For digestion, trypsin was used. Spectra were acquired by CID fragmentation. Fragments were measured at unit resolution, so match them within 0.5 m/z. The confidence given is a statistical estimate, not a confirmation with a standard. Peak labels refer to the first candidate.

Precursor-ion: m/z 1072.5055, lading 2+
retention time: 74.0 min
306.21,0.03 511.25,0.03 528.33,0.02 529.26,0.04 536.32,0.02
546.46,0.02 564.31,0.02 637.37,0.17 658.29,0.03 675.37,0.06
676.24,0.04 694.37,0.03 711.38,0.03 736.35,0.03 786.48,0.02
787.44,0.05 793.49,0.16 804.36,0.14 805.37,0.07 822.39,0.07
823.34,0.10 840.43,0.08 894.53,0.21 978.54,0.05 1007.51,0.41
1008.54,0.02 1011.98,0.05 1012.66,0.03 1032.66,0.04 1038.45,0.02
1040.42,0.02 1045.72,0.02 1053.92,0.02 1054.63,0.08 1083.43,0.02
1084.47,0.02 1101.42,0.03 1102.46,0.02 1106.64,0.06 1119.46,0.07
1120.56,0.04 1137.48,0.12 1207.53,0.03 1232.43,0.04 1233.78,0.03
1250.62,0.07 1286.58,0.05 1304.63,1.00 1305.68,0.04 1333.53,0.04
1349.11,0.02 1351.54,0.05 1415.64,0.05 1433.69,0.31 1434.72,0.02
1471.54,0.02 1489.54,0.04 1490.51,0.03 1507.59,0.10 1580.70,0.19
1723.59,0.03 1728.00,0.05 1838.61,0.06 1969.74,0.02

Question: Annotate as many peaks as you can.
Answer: {"306.21": "y2", "637.37": "y5", "736.35": "y6", "793.49": "y7", "894.53": "y8", "1007.51": "y9", "1106.64": "y10", "1207.53": "y11", "1304.63": "y12", "1433.69": "y13", "1580.70": "y14", "1728.00": "y15", "978.54": "y18++", "564.31": "b6", "711.38": "b7", "840.43": "b8", "1038.45": "b10", "1137.48": "b11", "1250.62": "b12", "1351.54": "b13", "1507.59": "b15", "1969.74": "b19", "1286.58": "y12-H2O", "1415.64": "y13-H2O", "694.37": "b7-NH3", "822.39": "b8-H2O", "823.34": "b8-NH3", "1119.46": "b11-H2O", "1233.78": "b12-NH3", "1333.53": "b13-H2O", "1008.54": "y9 iso1", "1305.68": "y12 iso1", "1434.72": "y13 iso1"}

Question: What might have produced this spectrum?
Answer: STGGNFFEPTVLTGVTDDMR, 99%

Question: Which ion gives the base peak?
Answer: m/z 1304.63 is identified as y12, representing the last 12 residues (PTVLTGVTDDMR), charge 1+.

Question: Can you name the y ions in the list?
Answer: y2, y5, y6, y7, y8, y9, y10, y11, y12, y13, y14, y15 and y18.

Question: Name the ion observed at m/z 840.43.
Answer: At m/z 840.43 the ion is b8, which denotes the first 8 residues (STGGNFFE), charge 1+.

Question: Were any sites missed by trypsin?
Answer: None present.